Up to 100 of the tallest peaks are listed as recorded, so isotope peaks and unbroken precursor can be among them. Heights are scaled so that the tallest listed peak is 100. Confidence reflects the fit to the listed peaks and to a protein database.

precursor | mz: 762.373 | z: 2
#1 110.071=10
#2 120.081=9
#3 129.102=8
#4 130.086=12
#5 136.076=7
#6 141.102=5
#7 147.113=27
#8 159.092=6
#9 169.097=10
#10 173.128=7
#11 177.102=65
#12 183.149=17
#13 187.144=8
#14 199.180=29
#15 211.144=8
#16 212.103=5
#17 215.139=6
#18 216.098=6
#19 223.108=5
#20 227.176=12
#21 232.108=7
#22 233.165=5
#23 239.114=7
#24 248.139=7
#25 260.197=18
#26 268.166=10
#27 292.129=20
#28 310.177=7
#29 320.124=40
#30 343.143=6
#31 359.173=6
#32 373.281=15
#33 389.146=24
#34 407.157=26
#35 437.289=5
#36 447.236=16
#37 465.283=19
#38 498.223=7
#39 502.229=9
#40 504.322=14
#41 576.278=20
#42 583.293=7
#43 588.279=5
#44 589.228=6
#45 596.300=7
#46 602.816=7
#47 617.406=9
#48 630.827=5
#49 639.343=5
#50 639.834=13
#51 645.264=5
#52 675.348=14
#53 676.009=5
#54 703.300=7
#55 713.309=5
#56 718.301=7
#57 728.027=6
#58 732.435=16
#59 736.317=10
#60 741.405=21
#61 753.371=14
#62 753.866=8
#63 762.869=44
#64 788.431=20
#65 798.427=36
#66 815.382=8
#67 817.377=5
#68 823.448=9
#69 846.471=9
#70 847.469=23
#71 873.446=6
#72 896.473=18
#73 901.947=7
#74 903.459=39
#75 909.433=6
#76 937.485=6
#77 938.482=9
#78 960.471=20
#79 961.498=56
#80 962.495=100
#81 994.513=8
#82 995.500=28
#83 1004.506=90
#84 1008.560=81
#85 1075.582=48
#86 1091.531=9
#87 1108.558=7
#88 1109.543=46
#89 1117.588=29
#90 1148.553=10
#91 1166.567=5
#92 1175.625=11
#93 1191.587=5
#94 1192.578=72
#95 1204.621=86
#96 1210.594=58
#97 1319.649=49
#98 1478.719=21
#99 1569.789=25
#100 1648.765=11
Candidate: [Carbamidomethyl]-FDSLTDLVEHYK
P(correct): 80%
Precursor neutral mass: 1522.731 Da
Assignments: y1 +K (147.113) | y2 +Y (310.177) | y3 +H (447.236) | y4 +E (576.278) | y5 +V (675.348) | y6 +L (788.431) | y7 +D (903.459) | y8 +T (1004.506) | y9 +L (1117.588) | y10 +S (1204.621) | y10^2 (602.816) | y11 +D (1319.649) | b2 +[Carbamidomethyl]-FD (320.124) | b3 +S (407.157) | b6 +LTD (736.317) | y1-18 (129.102) | y1-17 (130.086) | b3-18 (389.146) | b4-18 (502.229) | b6-18 (718.301) | a1 (177.102) | a2 (292.129) | parent-18^2 (753.371) | imm. H (110.071) | imm. F (120.081) | imm. Y (136.076)

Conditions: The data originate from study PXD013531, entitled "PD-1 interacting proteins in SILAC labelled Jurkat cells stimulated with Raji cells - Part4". The sample was obtained from Homo sapiens. Conditions of this sample: strain: Jurkat T cells with heavy-labelled Raji B cells; material: PD-1-OST affinity-purified complexes from cell lysate; extract: Strep-Tactin affinity purification. Proteins were subjected to digestion with trypsin. Analysis was carried out on Orbitrap Fusion Lumos. The peak lists were processed by MaxQuant, which moves fragments of known charge to their 1+ m/z.